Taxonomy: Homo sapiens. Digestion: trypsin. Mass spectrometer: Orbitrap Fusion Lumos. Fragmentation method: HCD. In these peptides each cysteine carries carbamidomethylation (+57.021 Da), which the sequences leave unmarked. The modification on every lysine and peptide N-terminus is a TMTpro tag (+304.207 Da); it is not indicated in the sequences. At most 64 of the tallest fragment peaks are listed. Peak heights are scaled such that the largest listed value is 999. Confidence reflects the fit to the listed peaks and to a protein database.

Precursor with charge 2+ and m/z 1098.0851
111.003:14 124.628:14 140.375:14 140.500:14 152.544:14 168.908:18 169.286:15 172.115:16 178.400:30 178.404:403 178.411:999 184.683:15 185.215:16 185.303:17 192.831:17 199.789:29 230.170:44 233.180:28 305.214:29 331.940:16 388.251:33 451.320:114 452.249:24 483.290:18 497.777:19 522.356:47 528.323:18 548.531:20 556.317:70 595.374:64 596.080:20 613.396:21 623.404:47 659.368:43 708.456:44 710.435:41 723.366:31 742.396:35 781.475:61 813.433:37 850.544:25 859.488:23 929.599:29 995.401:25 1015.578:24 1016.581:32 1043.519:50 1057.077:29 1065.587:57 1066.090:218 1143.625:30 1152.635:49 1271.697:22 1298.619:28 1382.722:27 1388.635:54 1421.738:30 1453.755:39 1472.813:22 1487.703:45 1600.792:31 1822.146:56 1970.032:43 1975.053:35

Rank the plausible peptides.
GGHWATEGCQVLGSK
Confidence: secure, 99%

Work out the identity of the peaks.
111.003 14 ?
124.628 14 ?
140.375 14 ?
140.500 14 ?
152.544 14 ?
168.908 18 ?
169.286 15 ?
172.115 16 ?
178.400 30 ?
178.404 403 ?
178.411 999 ?
184.683 15 ?
185.215 16 ?
185.303 17 ?
192.831 17 ?
199.789 29 ?
230.170 44 ?
233.180 28 ?
305.214 29 cleaved tag
331.940 16 ?
388.251 33 ?
451.320 114 y1
452.249 24 ?
483.290 18 ?
497.777 19 ?
522.356 47 ?
528.323 18 a3
548.531 20 ?
556.317 70 b3
595.374 64 y3
596.080 20 ?
613.396 21 ?
623.404 47 ?
659.368 43 ?
708.456 44 y4
710.435 41 ?
723.366 31 ?
742.396 35 b4
781.475 61 ?
813.433 37 b5
850.544 25 ?
859.488 23 ?
929.599 29 ?
995.401 25 ?
1015.578 24 ?
1016.581 32 ?
1043.519 50 b7
1057.077 29 ?
1065.587 57 ?
1066.090 218 ?
1143.625 30 ?
1152.635 49 y8
1271.697 22 ?
1298.619 28 ?
1382.722 27 y10
1388.635 54 b10
1421.738 30 ?
1453.755 39 y11
1472.813 22 ?
1487.703 45 b11
1600.792 31 b12
1822.146 56 ?
1970.032 43 ?
1975.053 35 ?

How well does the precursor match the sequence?
The expected m/z is 1098.0798, making the error +4.8 ppm.

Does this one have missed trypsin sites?
None.

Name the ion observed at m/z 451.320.
m/z 451.320: y1, the last residue (K), charge 1+.